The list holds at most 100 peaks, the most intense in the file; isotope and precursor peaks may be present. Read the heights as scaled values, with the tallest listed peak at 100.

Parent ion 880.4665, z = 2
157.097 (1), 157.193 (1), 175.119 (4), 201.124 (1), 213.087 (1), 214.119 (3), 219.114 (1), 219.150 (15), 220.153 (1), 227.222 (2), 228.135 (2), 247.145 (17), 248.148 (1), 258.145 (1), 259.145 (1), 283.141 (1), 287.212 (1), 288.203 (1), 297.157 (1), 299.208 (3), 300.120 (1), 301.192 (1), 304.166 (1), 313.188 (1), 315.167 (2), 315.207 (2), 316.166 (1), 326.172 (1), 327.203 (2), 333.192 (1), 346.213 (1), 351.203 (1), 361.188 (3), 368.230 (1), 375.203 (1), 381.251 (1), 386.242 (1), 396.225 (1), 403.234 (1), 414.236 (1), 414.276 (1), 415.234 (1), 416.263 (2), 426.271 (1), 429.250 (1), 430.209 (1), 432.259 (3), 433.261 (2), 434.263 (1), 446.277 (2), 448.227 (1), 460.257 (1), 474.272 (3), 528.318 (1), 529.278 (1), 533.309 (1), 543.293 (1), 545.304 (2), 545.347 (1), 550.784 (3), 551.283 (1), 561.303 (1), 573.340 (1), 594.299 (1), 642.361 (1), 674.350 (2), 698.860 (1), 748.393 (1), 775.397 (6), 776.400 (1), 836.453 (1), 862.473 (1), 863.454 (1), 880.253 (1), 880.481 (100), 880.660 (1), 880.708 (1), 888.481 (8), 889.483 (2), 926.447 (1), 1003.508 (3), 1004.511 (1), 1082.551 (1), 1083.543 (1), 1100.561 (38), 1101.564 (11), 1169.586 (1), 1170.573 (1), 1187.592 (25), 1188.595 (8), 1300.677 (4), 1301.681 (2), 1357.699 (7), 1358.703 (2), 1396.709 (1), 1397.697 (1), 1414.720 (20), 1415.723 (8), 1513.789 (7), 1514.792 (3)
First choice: VFVGGLSPDITEEQLR
Certainty: almost certain
Runners-up: none
Chemical formula: C78H126N20O26 | Calculated mass: 1758.9152 Da | Precursor mass error: +1.8 ppm | Bonds covered: 14 of 15 | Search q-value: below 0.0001 | Precursor neutral mass: 1758.918 Da
Labelled peaks:
- 175.119: y1
- 288.203: y2
- 416.263: y3
- 545.304: y4
- 674.350: y5
- 775.397: y6
- 888.481: y7
- 1003.508: y8
- 1100.561: y9
- 550.784: y9++
- 1187.592: y10
- 594.299: y10++
- 1300.677: y11
- 1357.699: y12
- 1414.720: y13
- 1513.789: y14
- 247.145: b2
- 346.213: b3
- 403.234: b4
- 460.257: b5
- 573.340: b6
- 1082.551: y9-H2O
- 1083.543: y9-NH3
- 1169.586: y10-H2O
- 1170.573: y10-NH3
- 1396.709: y13-H2O
- 698.860: y13-H2O++
- 748.393: y14-H2O++
- 642.361: b7-H2O
- 219.150: a2
- 432.259: a5
- 545.347: a6
- 157.097: internal-VG
- 201.124: internal-LS
- 213.087: internal-PD
- 214.119: internal-VGG
- 228.135: internal-GGL
- 258.145: internal-GLS
- 300.120: internal-SPD
- 304.166: internal-FVG
- 315.167: internal-GGLS
- 326.172: internal-PDI
- 327.203: internal-VGGL
- 361.188: internal-FVGG
- 220.153: a2 M+1
- 248.148: b2 M+1
- 551.283: y9++ M+1
- 776.400: y6 M+1
- 889.483: y7 M+1
- 1004.511: y8 M+1
- 1101.564: y9 M+1
- 1188.595: y10 M+1
- 1301.681: y11 M+1
- 1358.703: y12 M+1
- 1415.723: y13 M+1
- 1514.792: y14 M+1

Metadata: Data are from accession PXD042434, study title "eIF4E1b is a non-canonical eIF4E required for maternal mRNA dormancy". The sample was taken from Danio rerio. The digesting enzyme was trypsin. These are HCD spectra.